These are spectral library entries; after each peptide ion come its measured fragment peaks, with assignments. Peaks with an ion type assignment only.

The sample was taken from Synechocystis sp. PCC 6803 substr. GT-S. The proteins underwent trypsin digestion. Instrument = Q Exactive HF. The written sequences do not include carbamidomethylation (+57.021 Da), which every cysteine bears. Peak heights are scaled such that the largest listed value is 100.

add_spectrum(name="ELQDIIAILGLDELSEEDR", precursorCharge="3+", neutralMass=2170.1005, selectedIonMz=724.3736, data=[(1162.516,62,"y10"),(992.412,59,"y8"),(896.505,15,"b8"),(877.394,16,"y7"),(783.423,24,"b7"),(765.421,12,"b7-H2O"),(748.352,25,"y6"),(712.391,17,"b6"),(635.265,100,"y5"),(599.302,15,"b5"),(548.231,19,"y4"),(245.077,11,"int(DE)"),(171.113,13,"int(LG)")])
How sure: 99%